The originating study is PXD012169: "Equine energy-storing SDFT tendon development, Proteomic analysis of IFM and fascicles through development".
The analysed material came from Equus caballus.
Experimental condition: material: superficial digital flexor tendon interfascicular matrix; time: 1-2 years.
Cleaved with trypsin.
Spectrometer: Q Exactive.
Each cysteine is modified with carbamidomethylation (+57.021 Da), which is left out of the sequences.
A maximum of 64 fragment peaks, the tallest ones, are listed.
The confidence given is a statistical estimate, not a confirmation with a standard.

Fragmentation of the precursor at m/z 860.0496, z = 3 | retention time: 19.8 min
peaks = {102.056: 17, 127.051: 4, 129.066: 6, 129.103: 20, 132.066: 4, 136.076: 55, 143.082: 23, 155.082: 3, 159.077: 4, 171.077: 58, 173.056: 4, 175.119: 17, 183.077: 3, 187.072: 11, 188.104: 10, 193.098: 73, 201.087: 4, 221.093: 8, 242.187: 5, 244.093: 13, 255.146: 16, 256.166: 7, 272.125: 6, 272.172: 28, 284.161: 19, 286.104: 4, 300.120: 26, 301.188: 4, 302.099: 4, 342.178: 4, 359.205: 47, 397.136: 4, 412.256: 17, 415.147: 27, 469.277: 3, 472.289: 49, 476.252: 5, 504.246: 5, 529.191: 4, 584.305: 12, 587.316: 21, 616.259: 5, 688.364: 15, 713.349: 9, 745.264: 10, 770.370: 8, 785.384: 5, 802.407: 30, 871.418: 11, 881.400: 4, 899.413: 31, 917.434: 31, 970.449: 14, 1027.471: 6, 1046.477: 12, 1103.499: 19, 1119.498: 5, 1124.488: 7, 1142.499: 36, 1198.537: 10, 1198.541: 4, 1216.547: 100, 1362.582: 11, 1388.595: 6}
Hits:
#1 GYP(ox)GLKGDEGEAGDP(ox)GEDNTDISPR, probability 0.70
Matched peaks:
- y11, 1216.547
- a2, 193.098
- int. P(ox)G, 171.077
- immonium Y, 136.076
- y4, 472.289
- y3, 359.205
- y8, 917.434
- y7, 802.407
- y2, 272.172
- int. DP(ox)GE, 415.147
- int. P(ox)GE, 300.120
- int. P(ox)G-CO, 143.082
- y5, 587.316
- y10, 1103.499
- int. P(ox)GL, 284.161
- immonium E, 102.056
- int. P(ox)GLK, 412.256
- y1, 175.119
- y2-NH3, 255.146
- y6, 688.364
- int. AGD, 244.093
- y9, 1046.477
- int. P(ox)GLKGD, 584.305
- b14, 1362.582
- int. EG, 187.072
- y11-H2O, 1198.537
- b2, 221.093
- y13, 1388.595
- int. AG, 129.066
- b11, 1119.498
- y7-NH3, 785.384
- a5, 476.252
- int. LK, 242.187
- b5, 504.246
- int. EA, 201.087
- int. P(ox)GEDN, 529.191
- int. EG-CO, 159.077
- int. GD, 173.056
- y3-NH3, 342.178
- int. GDP(ox), 286.104
- int. GDE, 302.099
- int. EA-H2O, 183.077
- int. P(ox)GLKG, 469.277